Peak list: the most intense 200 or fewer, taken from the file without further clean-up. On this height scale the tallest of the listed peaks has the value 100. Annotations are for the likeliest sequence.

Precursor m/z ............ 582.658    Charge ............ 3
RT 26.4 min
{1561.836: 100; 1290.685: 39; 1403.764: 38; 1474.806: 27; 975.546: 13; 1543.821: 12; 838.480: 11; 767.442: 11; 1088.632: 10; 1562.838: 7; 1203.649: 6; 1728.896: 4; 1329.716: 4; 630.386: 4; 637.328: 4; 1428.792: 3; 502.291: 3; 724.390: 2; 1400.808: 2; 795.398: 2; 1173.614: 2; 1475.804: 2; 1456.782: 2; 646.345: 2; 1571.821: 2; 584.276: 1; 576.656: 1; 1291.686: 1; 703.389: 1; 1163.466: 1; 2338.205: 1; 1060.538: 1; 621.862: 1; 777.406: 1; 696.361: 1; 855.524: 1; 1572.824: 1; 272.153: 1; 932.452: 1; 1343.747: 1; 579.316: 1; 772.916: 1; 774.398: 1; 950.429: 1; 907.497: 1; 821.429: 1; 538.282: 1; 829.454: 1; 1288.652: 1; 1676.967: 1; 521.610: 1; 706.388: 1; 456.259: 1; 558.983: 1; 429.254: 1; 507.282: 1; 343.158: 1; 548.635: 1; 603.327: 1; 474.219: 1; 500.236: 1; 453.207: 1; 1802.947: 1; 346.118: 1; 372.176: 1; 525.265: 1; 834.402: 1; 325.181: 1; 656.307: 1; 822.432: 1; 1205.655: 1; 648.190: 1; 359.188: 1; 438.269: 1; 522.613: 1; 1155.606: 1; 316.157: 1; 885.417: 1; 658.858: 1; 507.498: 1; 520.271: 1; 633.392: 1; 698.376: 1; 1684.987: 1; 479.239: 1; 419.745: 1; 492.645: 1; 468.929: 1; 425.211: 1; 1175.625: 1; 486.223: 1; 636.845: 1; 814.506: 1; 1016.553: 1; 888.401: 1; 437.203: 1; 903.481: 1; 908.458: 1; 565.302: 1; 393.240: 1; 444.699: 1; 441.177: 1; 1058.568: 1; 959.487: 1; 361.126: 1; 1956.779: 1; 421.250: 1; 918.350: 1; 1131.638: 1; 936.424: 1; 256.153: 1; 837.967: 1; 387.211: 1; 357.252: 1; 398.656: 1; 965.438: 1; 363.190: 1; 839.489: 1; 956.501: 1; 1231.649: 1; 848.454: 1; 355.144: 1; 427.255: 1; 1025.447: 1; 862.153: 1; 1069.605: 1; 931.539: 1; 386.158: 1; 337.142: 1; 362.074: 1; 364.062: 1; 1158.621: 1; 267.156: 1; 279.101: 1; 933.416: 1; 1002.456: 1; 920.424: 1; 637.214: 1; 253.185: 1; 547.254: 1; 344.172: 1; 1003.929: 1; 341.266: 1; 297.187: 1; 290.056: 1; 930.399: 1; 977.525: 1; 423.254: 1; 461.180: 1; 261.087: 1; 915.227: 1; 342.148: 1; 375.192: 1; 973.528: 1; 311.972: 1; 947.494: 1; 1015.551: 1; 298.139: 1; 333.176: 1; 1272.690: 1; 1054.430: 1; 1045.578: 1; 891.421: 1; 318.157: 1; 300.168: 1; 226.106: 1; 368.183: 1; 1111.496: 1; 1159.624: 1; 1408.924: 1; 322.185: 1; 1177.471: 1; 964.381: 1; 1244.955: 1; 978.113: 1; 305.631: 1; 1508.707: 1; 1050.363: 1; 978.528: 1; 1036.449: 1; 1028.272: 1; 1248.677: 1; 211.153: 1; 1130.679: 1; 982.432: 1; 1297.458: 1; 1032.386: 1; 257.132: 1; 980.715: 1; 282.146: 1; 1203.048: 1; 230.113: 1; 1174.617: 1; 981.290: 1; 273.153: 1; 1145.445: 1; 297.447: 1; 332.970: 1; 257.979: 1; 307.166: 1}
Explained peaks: 1561.84 is y14 | 1290.69 is y11 | 1403.76 is y12 | 1474.81 is y13 | 975.55 is y8 | 1543.82 is y14-18 | 838.48 is y7 | 767.44 is y6 | 1088.63 is y9 | 1562.84 is y14 13C | 1203.65 is y10 | 630.39 is y5 | 637.33 is y11-17^2+ | 502.29 is y4 | 1475.80 is y13 13C | 1456.78 is y13-18 | 576.66 is p-18^3+ | 1291.69 is y11 13C | 272.15 is b3 | 772.92 is y14-17^2+ | 829.45 is y15-17^2+ | 558.98 is y15^3+ | 453.21 is SDLH internal | 372.18 is y3-17 | 325.18 is b4-18 | 359.19 is SALS internal | 438.27 is b5-18 | 419.75 is y7^2+ | 636.85 is y11-18^2+ | 908.46 is b9 | 837.97 is y15^2+ | 839.49 is y7 13C | 1272.69 is y11-18 | 322.19 is LHA internal | 273.15 is b3 13C
Candidate peptides:
* ALSALSDLHAHKLRVD - near certain
PTMs: none; Formula: C76H128N24O23; Monoisotopic mass: 1744.9584 Da; Explained intensity: 77%; Bond coverage: 12 of 15; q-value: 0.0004; Protein's organism: Homo sapiens; Measured neutral mass: 1744.952 Da

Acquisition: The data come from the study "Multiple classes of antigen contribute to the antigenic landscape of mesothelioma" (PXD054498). Taxonomy: Homo sapiens. Sample conditions: material: pleural effusion cells; clinical group: epithelioid malignant pleural mesothelioma; extract: HLA class I peptides (W6/32 immunoprecipitation). Note that the peptides were measured with no protease digestion. The measurements were made on Bruker Daltonics timsTOF series.